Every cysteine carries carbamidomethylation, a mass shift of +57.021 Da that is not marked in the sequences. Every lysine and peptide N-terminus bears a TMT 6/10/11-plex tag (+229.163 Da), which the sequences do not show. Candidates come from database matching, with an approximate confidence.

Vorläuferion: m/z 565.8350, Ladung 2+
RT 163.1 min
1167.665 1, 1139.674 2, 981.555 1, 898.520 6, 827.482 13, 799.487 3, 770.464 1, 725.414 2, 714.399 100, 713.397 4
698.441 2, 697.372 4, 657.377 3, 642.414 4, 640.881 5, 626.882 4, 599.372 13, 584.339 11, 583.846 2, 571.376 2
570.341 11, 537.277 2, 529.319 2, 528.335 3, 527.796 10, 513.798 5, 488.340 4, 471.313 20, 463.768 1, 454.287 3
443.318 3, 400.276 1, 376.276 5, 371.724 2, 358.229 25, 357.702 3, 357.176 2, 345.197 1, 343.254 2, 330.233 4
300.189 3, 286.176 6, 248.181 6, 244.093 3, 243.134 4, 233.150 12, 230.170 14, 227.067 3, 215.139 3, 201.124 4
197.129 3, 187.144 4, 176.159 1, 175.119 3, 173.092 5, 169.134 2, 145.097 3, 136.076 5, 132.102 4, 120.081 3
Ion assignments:
714.40,b4
358.23,b1
471.31,b2
230.17,cleaved tag
827.48,b5
599.37,b3
233.15,y2
898.52,b6
286.18,y3-H2O
173.09,internal-AT
697.37,b4-NH3
330.23,a1
132.10,y1
244.09,internal-QD
799.49,a5
215.14,y2-H2O
145.10,internal-AT-CO
454.29,b2-NH3
443.32,a2
571.38,a3
357.18,internal-LQD
981.56,b7-H2O
Sequence: QLQDIATL
Estimated probability: 99%
Modified residues: only the fixed ones | Elemental formula: C47[13C]4H88N11[15N]O16 | Precursor error: +0.8 ppm | Share of listed intensity explained: 66% | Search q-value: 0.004 | From protein: Importin-7 (IPO7, O95373) | Residues: 991-998 | Taxon: Homo sapiens | Measured neutral mass: 1129.655 Da | Order taken from the database: none

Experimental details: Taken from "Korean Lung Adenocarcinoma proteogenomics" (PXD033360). The sample was obtained from Homo sapiens. Conditions of this sample: material: lung tissue; clinical group: never-smoker lung adenocarcinoma without EGFR or ALK alteration; extract: tryptic peptides, high-pH reversed-phase fraction, global proteome; fraction: 13. Digest: trypsin. Acquisition details: instrument Q Exactive, fragmentation HCD.